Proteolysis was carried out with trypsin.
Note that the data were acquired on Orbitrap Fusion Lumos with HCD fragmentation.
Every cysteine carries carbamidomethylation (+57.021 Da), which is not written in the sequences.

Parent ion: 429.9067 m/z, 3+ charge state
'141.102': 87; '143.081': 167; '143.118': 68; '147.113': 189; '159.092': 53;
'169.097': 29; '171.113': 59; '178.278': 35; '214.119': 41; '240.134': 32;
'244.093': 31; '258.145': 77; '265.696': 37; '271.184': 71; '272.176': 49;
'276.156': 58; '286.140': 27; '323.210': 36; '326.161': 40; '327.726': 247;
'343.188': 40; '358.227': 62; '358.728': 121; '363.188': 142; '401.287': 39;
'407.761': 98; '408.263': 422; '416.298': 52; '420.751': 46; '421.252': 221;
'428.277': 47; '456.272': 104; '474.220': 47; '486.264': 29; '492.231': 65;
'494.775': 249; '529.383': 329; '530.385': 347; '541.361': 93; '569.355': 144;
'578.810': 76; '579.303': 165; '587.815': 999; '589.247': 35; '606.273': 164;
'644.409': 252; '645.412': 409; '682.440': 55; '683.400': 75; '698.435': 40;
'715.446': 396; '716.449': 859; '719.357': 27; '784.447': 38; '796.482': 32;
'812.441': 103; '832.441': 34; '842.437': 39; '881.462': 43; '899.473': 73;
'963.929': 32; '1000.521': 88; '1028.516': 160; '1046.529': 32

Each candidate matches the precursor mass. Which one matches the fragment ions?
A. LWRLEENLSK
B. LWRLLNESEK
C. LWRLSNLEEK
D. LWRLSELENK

B
b and y ions that find a matching peak: 7 for A, 13 for B, 8 for C and 7 for D.

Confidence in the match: firm, 99%
Fragment matches:
m/z 587.815: y9++
m/z 494.775: y8++
m/z 147.113: y1
m/z 579.303: y9-NH3++
m/z 606.273: y5
m/z 569.355: b4
m/z 363.188: y3
m/z 456.272: b3
m/z 541.361: a4
m/z 258.145: y2-H2O
m/z 578.810: y9-H2O++
m/z 492.231: y4
m/z 276.156: y2
m/z 682.440: b5
m/z 159.092: Imm-W
m/z 272.176: a2
m/z 428.277: a3
m/z 474.220: y4-H2O
m/z 589.247: y5-NH3
m/z 832.441: y7
m/z 796.482: b6
m/z 486.264: y8-NH3++
m/z 719.357: y6